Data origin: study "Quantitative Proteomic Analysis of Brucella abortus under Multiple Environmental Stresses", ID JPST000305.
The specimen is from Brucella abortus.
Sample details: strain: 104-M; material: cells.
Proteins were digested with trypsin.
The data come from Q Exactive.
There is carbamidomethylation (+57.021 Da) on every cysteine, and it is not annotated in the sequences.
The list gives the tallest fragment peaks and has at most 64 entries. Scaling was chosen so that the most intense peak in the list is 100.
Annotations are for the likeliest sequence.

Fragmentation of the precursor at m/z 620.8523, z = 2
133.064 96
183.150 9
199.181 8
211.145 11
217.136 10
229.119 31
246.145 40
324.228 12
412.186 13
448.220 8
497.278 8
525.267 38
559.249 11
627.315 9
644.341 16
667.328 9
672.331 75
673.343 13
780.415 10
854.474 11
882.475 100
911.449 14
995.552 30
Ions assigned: 882.475 (b8), 672.331 (b6), 246.145 (y2), 525.267 (int. PEGQL), 229.119 (y2-NH3), 995.552 (b9), 644.341 (a6), 324.228 (int. LPL), 559.249 (b5), 854.474 (a8), 211.145 (int. LP), 183.150 (int. LP-CO)
Best candidate: FPEGQLPLILN
Certainty: fairly high
Mods: none | Chemical formula: C59H93N13O16 | Theoretical neutral mass: 1239.6863 Da | Error: +3.0 ppm | Bonds covered: 4 of 10 | Residues whose order the peaks leave open: F1-Q5, P7-L8, L10-N11